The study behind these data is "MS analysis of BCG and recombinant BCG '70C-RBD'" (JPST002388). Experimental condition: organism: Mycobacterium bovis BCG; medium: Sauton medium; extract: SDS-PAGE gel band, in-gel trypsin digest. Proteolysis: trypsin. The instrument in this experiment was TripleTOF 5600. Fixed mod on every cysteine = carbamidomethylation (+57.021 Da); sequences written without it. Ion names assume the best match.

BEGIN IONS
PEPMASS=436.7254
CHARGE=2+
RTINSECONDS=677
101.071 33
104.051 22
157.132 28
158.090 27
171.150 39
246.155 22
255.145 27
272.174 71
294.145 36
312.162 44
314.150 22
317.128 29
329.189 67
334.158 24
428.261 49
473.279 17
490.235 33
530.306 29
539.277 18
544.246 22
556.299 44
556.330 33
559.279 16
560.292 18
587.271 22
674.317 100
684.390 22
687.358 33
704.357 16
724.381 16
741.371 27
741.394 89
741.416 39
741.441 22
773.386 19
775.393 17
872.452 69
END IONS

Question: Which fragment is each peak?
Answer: {"y(2)": 272.174, "y(3)": 329.189, "y(4)": 428.261, "y(5)": 556.330, "y(6)": 684.390, "y(7)": 741.394, "b(3)": 317.128, "b(5)": 544.246, "y(1)-NH3": 158.090, "y(2)-NH3": 255.145, "y(3)-NH3": 312.162, "y(7)-NH3": 724.381, "Q immonium": 101.071, "M immonium": 104.051}

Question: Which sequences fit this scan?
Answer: {"MGQQVGPR": 0.99}

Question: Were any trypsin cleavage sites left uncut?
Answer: Missed sites: 0.

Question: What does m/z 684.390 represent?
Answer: The m/z 684.390 peak is y(6), meaning the last 6 residues (QQVGPR), charge 1+.

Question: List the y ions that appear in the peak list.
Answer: y2, y3, y4, y5, y6 and y7.